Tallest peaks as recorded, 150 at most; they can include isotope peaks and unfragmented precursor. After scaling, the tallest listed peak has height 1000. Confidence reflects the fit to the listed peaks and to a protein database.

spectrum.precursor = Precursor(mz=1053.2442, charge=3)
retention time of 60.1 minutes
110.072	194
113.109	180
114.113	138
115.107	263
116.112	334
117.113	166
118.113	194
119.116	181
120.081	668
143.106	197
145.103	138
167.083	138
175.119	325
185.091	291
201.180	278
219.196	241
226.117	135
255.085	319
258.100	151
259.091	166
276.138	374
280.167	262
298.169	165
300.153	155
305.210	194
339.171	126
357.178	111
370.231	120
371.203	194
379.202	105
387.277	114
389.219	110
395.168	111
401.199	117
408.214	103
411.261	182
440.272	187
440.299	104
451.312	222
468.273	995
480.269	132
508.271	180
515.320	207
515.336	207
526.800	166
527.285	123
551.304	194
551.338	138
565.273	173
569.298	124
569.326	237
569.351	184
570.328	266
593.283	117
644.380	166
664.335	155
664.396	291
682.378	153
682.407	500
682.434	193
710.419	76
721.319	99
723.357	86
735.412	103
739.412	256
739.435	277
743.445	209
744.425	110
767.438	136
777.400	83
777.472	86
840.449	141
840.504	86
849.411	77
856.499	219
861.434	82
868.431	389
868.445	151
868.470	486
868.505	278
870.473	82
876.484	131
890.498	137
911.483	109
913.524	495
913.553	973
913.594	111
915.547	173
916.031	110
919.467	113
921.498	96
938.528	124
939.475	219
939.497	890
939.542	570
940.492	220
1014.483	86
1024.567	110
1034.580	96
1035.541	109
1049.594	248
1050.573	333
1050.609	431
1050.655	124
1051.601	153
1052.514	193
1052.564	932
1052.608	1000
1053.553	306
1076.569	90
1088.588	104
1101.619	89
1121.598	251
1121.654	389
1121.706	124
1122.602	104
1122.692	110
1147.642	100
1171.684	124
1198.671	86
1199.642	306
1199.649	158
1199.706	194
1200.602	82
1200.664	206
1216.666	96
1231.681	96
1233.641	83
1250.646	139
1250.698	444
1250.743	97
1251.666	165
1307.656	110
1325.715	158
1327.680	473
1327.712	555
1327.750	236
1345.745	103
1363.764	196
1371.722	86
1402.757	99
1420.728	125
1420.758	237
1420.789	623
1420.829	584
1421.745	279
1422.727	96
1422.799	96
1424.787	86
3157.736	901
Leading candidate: [iTRAQ8plex]-YTIGEALFQPSLLGLEAHGIVEQLVR - 99%
Formula: C138[13C]7H233N36[15N]O41
Theoretical neutral mass: 3156.7490 Da
Share of listed intensity explained: 36%
Bond coverage: 21 of 25
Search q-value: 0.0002
Precursor neutral mass: 3156.711 Da
Order not fixed by the main ion series: L7-F8, S11-L12, G19-I20, L24-V25
Fragment matches: 175.119 is y1; 387.277 is y3; 515.336 is y4; 644.380 is y5; 743.445 is y6; 913.553 is y8; 1050.609 is y9; 1121.654 is y10; 1250.698 is y11; 1363.764 is y12; 682.378 is y12²⁺; 1420.789 is y13; 767.438 is y14²⁺; 916.031 is y17²⁺; 1345.745 is y25²⁺; 468.273 is b1; 569.326 is b2; 682.407 is b3; 739.435 is b4; 868.470 is b5; 939.497 is b6; 1199.649 is b8; 1327.712 is b9; 1424.787 is b10; 1233.641 is y11-NH3; 1402.757 is y13-H2O; 1101.619 is y20-NH3²⁺; 551.304 is b2-H2O; 664.396 is b3-H2O; 921.498 is b6-H2O; 1034.580 is b7-H2O; 357.178 is internal-VEQ; 389.219 is internal-LFQ; 395.168 is internal-EAHG; 411.261 is internal-PSLL; 110.072 is immonium H; 113.109 is tag reporter; 114.113 is tag reporter; 115.107 is tag reporter; 116.112 is tag reporter; 117.113 is tag reporter; 118.113 is tag reporter; 119.116 is tag reporter

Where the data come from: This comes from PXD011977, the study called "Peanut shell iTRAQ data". The origin of the sample is Arachis hypogaea. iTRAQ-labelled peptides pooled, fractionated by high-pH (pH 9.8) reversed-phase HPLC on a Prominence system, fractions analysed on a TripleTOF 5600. Sample conditions: run type: fraction series; material: shell; extract: high-pH reversed-phase peptide fraction; itraq channels: mixed treatment conditions. Peptides were generated by digestion with trypsin. Note that the instrument was TripleTOF 5600.